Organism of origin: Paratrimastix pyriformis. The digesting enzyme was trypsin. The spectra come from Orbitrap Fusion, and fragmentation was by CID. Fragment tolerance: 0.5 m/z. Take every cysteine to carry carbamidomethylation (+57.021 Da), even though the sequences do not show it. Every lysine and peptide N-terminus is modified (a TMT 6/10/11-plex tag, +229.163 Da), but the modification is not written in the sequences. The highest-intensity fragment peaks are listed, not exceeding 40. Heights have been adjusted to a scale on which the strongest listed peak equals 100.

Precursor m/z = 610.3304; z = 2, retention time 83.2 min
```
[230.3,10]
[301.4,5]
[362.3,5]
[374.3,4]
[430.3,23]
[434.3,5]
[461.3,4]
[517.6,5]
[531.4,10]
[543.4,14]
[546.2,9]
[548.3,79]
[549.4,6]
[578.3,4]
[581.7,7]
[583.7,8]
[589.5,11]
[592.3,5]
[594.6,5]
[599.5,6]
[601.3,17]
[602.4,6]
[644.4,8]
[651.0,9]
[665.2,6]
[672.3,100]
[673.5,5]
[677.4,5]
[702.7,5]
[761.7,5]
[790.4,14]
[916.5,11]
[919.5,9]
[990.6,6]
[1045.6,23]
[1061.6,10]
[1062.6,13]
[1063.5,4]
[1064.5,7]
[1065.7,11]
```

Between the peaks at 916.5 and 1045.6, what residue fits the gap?
Measured gap 129.1 versus residue mass 129.0: a match to glutamate (E).

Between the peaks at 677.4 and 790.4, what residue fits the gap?
The gap equals 113.0 and corresponds to leucine or isoleucine (L/I), which has a residue mass of 113.1.

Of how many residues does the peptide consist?
8 residues.

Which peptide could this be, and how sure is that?
AELEPFER
ID confidence: 0.99

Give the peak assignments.
| m/z | ion |
|---|---|
| 301.4 | b1 |
| 430.3 | b2 |
| 434.3 | y3-17 |
| 531.4 | y4-17 |
| 543.4 | b3 |
| 548.3 | y4 |
| 549.4 | y4 iso1 |
| 601.3 | precursor-18^2 |
| 644.4 | a4 |
| 672.3 | b4 |
| 673.5 | b4 iso1 |
| 677.4 | y5 |
| 790.4 | y6 |
| 916.5 | b6 |
| 919.5 | y7 |
| 1045.6 | b7 |

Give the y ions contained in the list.
y4, y5, y6 and y7.

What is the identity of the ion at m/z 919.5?
The peak at m/z 919.5 is the ion y7, which here means the last 7 residues (ELEPFER), charge 1+.

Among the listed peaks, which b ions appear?
b1, b2, b3, b4, b6 and b7.

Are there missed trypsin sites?
There are none.